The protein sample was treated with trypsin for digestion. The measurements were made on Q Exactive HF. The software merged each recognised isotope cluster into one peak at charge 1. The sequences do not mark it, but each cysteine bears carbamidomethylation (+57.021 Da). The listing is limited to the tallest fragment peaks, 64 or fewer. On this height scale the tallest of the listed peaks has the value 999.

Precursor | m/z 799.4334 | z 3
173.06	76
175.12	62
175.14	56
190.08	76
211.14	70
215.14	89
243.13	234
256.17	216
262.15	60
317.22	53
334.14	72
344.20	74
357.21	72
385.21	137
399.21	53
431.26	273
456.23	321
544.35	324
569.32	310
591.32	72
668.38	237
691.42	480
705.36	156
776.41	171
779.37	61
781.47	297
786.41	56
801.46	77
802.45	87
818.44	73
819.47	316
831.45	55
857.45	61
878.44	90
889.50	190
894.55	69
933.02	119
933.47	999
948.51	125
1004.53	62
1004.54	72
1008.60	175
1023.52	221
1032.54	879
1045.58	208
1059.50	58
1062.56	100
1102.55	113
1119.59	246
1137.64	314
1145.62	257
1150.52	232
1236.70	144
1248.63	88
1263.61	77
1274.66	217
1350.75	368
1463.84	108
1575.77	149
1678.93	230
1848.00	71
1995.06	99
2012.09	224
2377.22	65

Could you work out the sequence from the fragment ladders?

Neutral precursor mass: 2395.278 Da, from m/z 799.4334 at charge 3+.

y ions, from the C-terminus, starting at water plus a proton (19.018):
y1 175.12: +156.10 = R
y2 262.15: +87.03 = S
y3 399.21: +137.06 = H
y4 456.23: +57.02 = G
y5 569.32: +113.09 = L/I
y6 668.38: +99.06 = V
y7 781.47: +113.09 = L/I
y8 894.55: +113.08 = L/I
y9 1008.60: +114.05 = N
y10 1137.64: +129.04 = E
y11 1236.70: +99.06 = V
y12 1350.75: +114.05 = N
y13 1463.84: +113.09 = L/I
y15 1678.93: +215.09 = a gap (could be N + T, or Q + S, in either order)
y 2012.09: +333.16 = a gap (could be F + W, in either order)
The gap from the last y ion to the whole peptide (MH+) is 384.20, which corresponds to a gap, not read here

From a start of one proton (1.007), the b ions read from the N-terminal end:
b 256.17: +255.16 = a gap (could be R + V, in either order)
b 385.21: +129.04 = E
b 933.47: +548.26 = a gap, not read here

Partial sequence: <gap 255.16>E<gap 333.16><gap 215.09>LNVENLLVLGHSR. L stands for leucine or isoleucine, which have the same mass.

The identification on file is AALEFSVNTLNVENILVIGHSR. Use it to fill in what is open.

255.16 = AAL (calculated 255.158)
333.16 = FSV (calculated 333.169)
215.09 = NT (calculated 215.091)
Total: 2395.286 Da calculated, 2395.278 Da from the precursor.

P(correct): 0.99
Assigned peaks: y1 175.12, y2 262.15, y3 399.21, y4 456.23, y5 569.32, y6 668.38, y7 781.47, y8 894.55, y9 1008.60, y10 1137.64, y11 1236.70, y12 1350.75, y13 1463.84, y15 1678.93, y16(2+) 889.50, y17(2+) 933.02, y18 2012.09, b3 256.17, b4 385.21, b9 933.47, y15-NH3(2+) 831.45, y17-NH3 1848.00, y18-NH3 1995.06, y19-NH3(2+) 1062.56, a4 357.21, TL internal 215.14, LE internal 243.13